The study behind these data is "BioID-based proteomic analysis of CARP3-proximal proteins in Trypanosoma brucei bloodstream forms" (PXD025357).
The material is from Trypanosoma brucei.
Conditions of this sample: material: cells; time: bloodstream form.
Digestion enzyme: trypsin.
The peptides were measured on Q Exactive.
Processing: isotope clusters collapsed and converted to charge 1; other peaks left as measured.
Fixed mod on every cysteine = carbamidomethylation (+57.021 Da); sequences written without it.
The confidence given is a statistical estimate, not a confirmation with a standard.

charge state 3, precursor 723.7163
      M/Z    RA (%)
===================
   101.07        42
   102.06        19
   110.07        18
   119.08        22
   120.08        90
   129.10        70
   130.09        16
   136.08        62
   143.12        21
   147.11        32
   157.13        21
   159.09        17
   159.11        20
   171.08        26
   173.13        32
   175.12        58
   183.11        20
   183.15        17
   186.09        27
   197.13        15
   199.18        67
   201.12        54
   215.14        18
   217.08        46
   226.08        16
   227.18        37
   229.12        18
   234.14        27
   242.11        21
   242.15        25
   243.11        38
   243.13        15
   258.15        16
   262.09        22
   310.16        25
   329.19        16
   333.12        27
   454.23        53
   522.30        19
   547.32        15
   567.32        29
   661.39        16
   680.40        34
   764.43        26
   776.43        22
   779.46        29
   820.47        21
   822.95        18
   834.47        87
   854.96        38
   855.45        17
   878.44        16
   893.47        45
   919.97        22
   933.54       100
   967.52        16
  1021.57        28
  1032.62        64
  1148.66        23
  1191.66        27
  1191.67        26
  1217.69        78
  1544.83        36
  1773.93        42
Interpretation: TCAFVTVNQGALQVLLGYSK
How sure: 90%
Not ruled out: nothing close
Calculated monoisotopic mass: 2168.1300 Da
Share of listed intensity explained: 28%
Bonds covered: 9 of 19
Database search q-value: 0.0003
Protein's organism: Trypanosoma brucei
Neutral mass: 2168.127 Da
Ion assignments: Imm-Q (101.07), Imm-F (120.08), y1-H2O (129.10), y1-NH3 (130.09), Imm-Y (136.08), y1 (147.11), y2 (234.14), internal-GAL (242.15), b2 (262.09), b3 (333.12), y4 (454.23), y5 (567.32), y6 (680.40), y7 (779.46), y11 (1148.66)